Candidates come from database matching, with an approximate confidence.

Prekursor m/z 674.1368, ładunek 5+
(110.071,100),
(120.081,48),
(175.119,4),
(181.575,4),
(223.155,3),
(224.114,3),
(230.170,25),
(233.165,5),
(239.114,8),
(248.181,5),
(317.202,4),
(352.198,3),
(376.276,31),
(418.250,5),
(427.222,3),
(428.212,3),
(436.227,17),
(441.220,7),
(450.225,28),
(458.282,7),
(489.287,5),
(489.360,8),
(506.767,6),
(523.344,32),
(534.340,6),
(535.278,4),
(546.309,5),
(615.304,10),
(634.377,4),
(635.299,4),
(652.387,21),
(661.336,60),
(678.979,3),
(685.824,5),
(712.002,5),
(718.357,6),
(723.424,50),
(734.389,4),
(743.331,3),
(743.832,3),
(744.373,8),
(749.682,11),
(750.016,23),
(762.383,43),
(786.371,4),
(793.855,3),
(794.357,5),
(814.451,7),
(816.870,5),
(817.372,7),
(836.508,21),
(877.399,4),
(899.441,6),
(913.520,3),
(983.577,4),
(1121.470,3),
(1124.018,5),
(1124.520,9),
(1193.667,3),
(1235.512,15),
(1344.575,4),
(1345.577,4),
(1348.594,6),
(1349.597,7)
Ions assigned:
y1 376.276
y2 523.344
y3 652.387
y4 723.424
y5 836.508
y6 983.577
b1 317.202
b2 418.250
b3 489.287
b4 546.309
b5 661.336
b6 762.383
b7 899.441
b7++ 450.225
b8++ 506.767
b9++ 535.278
b12++ 685.824
b14++ 816.870
b19++ 1124.018
b19+++ 749.682
y3-H2O 634.377
b6-H2O 744.373
b7-H2O++ 441.220
a6 734.389
internal-TH 239.114
internal-THL 352.198
imm H 110.071
imm F 120.081
intact tag 230.170
b19+++ isotope 750.016
b14++ isotope 817.372
b19++ isotope 1124.520
Peptide: [TMT6plex]-STAGDTHLGGEDFDNRMVNHFIAEFK[TMT6plex]
Probability correct: 0.99
Mods: a TMT 6/10/11-plex tag on the N-terminus and a TMT 6/10/11-plex tag on K26; Error: -0.8 ppm; Cleavages seen: 18 of 25; Source protein: Heat shock cognate 71 kDa protein (Hspa8, P63017); Location: 221-246; Species: Mus musculus; Measured neutral mass: 3365.648 Da

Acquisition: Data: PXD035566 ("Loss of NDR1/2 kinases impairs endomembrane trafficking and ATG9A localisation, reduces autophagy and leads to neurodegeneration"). Derived from Mus musculus. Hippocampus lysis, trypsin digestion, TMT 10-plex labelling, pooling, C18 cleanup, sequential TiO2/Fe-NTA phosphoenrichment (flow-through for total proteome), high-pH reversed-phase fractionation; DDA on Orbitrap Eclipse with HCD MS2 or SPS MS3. Experimental condition: strain: C57BL/6J background; material: hippocampus; time: postnatal day 20; extract: total proteome (phospho-enrichment flow-through), high-pH reversed-phase fraction; tmt mix: 5 control and 5 Ndr1/2 double knockout hippocampi; fraction: high-pH fraction 4. Digestion protease: trypsin. Recorded with HCD fragmentation (instrument: Orbitrap Eclipse).